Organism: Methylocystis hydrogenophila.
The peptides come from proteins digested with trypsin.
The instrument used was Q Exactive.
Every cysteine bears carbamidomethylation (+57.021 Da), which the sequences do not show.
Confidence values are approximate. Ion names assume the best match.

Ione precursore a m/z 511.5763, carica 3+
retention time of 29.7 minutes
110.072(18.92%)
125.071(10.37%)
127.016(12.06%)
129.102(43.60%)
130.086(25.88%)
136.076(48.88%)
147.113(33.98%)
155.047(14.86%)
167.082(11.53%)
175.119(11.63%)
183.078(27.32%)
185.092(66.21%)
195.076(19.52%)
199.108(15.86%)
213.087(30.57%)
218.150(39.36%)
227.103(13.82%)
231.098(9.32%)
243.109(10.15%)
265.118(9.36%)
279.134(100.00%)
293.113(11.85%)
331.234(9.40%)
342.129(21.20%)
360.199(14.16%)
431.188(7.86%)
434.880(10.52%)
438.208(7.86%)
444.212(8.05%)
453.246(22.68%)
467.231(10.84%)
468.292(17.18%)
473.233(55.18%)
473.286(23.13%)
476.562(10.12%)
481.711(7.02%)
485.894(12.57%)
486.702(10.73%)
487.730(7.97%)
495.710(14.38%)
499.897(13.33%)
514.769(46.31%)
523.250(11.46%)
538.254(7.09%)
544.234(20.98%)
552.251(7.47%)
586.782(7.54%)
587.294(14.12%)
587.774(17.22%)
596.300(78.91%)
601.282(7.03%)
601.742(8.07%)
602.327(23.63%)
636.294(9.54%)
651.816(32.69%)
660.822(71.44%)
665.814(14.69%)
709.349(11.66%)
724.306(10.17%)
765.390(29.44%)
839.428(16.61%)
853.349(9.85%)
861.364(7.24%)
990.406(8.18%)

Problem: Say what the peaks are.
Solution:
- 147.113: y1
- 218.150: y2
- 331.234: y3
- 468.292: y4
- 514.769: y9++
- 596.300: y10++
- 660.822: y11++
- 709.349: y12++
- 473.233: y12+++
- 213.087: b2
- 342.129: b3
- 129.102: y1-H2O
- 130.086: y1-NH3
- 587.294: y10-H2O++
- 651.816: y11-H2O++
- 195.076: b2-H2O
- 185.092: a2
- 199.108: PE-CO internal
- 227.103: PE internal
- 265.118: EY-CO internal
- 293.113: EY internal
- 110.072: immonium H
- 136.076: immonium Y

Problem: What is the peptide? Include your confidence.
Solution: DPEYGTRMDHLAK (prob. 99%)